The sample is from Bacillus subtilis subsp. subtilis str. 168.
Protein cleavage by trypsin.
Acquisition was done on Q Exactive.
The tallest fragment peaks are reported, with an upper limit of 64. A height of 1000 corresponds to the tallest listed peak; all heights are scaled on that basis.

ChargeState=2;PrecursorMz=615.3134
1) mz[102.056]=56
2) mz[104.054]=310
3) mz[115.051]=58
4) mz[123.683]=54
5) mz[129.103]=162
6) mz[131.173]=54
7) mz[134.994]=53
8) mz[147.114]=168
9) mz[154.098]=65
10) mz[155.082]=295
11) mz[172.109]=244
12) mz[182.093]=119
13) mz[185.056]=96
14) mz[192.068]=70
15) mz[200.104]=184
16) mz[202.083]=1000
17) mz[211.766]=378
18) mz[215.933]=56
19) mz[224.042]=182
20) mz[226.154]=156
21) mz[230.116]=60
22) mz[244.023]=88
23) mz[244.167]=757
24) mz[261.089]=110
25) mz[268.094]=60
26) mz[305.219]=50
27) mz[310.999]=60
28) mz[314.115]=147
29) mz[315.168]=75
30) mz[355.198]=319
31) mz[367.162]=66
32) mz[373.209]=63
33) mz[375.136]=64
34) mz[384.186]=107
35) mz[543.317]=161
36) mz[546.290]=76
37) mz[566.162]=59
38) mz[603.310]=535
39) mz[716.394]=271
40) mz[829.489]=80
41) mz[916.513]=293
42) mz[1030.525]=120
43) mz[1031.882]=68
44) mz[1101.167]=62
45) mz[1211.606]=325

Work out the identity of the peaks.
immonium E (102.056), immonium M (104.054), y1-H2O (129.103), y1 (147.114), a2 (172.109), b2-H2O (182.093), b2 (200.104), y2-H2O (226.154), y2 (244.167), b3-NH3 (314.115), y3-H2O (355.198), y3 (373.209), int(MEN) (375.136), y5 (543.317), y9 (1030.525)

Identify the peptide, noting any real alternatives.
QAMENLGIEPK, 99%

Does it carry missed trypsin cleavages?
No missed sites.